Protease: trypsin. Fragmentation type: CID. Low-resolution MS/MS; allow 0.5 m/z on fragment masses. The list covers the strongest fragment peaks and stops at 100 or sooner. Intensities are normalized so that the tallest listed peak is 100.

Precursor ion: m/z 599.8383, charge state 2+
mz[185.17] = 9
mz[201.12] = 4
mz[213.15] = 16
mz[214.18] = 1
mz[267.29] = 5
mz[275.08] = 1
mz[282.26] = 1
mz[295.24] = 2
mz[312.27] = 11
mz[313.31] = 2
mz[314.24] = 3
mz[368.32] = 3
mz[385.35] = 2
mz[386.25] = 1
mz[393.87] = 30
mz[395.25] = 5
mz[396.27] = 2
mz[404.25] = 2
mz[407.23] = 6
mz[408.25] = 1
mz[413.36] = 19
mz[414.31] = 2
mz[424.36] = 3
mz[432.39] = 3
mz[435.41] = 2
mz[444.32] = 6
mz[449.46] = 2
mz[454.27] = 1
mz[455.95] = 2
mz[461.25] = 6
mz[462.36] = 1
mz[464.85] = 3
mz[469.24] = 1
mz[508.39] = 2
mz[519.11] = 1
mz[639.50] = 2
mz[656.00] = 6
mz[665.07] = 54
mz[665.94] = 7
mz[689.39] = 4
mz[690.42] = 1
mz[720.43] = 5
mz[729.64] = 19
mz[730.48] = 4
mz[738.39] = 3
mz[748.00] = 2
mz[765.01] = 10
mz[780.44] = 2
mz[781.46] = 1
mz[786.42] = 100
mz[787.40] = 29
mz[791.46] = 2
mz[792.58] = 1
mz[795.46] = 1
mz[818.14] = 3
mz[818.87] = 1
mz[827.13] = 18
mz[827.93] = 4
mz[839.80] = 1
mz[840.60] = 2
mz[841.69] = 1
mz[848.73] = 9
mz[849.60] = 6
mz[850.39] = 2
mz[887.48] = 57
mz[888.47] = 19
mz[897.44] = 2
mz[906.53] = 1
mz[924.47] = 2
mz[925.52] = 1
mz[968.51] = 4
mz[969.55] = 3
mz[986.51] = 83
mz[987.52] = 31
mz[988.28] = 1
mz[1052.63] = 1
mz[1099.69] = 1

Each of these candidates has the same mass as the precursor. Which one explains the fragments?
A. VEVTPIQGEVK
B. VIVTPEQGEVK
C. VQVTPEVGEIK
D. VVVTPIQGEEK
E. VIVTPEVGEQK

E

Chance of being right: 0.99
Assigned peaks: 185.17 = a2, 213.15 = b2, 295.24 = b3-NH3, 312.27 = b3, 385.35 = a4, 393.87 = y7++, 395.25 = b4-H2O, 396.27 = b4-H2O iso1, 413.36 = b4, 414.31 = b4 iso1, 461.25 = y4, 462.36 = y4 iso1, 639.50 = b6, 689.39 = y6, 690.42 = y6 iso1, 720.43 = b7-H2O, 738.39 = b7, 786.42 = y7, 787.40 = y7 iso1, 887.48 = y8, 888.47 = y8 iso1, 968.51 = y9-H2O, 986.51 = y9, 987.52 = y9 iso1